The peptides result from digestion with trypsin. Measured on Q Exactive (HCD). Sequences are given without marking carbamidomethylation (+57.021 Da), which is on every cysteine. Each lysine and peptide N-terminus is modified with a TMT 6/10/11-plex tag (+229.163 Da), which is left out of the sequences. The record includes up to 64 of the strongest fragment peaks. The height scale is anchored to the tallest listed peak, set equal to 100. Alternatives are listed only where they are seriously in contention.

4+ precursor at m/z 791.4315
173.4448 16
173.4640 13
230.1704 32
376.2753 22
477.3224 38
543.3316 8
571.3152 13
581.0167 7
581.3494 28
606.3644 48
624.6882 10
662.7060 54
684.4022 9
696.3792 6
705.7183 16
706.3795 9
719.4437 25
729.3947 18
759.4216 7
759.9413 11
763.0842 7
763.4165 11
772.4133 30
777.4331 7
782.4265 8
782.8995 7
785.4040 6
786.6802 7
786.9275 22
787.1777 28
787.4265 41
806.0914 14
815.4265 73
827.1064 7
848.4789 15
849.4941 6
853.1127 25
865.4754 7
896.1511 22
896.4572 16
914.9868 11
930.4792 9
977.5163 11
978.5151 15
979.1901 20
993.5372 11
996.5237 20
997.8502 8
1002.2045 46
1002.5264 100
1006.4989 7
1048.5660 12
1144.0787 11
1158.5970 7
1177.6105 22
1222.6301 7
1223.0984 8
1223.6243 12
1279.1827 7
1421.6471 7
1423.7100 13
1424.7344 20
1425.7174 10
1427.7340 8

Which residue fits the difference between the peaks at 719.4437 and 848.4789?
The distance between the peaks is 129.0352, which fits the residue mass of glutamate (E), 129.0426.

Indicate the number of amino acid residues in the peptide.
Residues: 20.

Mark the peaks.
y1 = 376.2753, y2 = 477.3224, y3 = 606.3644, y4 = 719.4437, y5 = 848.4789, y6 = 977.5163, y7 = 1048.5660, y8 = 1177.6105, y16+++ = 827.1064, b3 = 571.3152, b4 = 684.4022, b10+++ = 581.3494, b12++ = 993.5372, b12+++ = 662.7060, b13+++ = 705.7183, b14+++ = 729.3947, b15+++ = 772.4133, b16++ = 1222.6301, b16+++ = 815.4265, b17++ = 1279.1827, b17+++ = 853.1127, b18+++ = 896.1511, a3 = 543.3316, parent-H2O++++ = 786.9275, parent-NH3++++ = 787.1777, whole tag = 230.1704, parent-NH3++++ isotope = 787.4265

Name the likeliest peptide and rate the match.
* GFHIGGNKKDEDEAEEIETK, probability 99%